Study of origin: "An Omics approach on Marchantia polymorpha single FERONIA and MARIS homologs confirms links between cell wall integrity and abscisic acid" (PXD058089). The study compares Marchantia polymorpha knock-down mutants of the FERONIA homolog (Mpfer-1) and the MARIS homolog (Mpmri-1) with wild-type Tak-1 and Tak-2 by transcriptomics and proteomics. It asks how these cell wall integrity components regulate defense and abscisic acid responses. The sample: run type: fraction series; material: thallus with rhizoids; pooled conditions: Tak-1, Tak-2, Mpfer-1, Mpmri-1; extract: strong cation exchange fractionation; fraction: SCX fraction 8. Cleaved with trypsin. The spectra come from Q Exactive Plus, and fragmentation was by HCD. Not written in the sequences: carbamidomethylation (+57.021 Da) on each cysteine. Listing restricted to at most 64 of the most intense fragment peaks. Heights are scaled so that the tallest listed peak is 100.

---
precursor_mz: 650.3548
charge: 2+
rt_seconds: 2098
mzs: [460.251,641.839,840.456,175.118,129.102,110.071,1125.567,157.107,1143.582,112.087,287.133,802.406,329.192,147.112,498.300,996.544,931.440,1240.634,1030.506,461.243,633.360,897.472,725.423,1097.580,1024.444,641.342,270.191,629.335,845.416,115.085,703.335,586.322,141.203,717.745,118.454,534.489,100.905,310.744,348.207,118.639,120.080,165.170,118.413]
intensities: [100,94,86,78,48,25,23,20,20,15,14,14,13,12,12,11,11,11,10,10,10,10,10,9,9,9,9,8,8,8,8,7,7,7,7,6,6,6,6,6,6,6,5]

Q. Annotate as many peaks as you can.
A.
y(1) +R 175.12
y(4) +GVE 460.25
y(6) +QD 703.34
y(7) +V 802.41
y(8) +E 931.44
y(9) +V 1030.51
y(10) +I 1143.58
b(2) +RI 270.19
b(4) +VE 498.30
b(6) +VQ 725.42
b(7) +D 840.46
b(8) +G 897.47
b(9) +V 996.54
b(10) +E 1125.57
y(1)-H2O 157.11
y(2)-NH3 287.13
prec-H2O^2 641.34
prec-NH3^2 641.84
imm R-NH3 112.09

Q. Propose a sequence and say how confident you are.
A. RIVEVQDGVER (99%)

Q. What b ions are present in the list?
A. b2, b4, b6, b7, b8, b9 and b10.